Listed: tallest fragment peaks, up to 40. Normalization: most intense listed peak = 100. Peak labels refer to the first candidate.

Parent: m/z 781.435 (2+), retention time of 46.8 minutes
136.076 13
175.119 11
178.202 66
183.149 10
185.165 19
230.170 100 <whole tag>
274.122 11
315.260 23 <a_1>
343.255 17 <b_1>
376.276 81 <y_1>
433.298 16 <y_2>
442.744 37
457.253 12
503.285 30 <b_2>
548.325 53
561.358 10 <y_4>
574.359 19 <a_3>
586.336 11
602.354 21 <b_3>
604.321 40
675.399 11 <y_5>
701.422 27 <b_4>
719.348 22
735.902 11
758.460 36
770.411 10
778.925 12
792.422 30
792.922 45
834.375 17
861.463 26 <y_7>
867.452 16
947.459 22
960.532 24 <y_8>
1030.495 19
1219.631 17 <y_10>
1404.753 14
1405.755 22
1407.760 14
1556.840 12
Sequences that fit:
* [TMT6plex]-IC[Carbamidomethyl]VVGENGAGK[TMT6plex] [fairly confident]
Elemental formula: C61[13C]8H118N16[15N]2O20S | Share of listed intensity explained: 42% | Bond coverage: 8 of 10 | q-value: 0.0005 | Protein match: ATP-binding cassette sub-family F member 3 (Abcf3, Q8K268) | Organism: Mus musculus | Order not shown by the fragments: G5-E6, G8-A9

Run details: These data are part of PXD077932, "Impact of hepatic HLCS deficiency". The sample analysed here came from Mus musculus. Digestion of the proteins employed trypsin. Spectra from Orbitrap Fusion Lumos, fragmentation method HCD.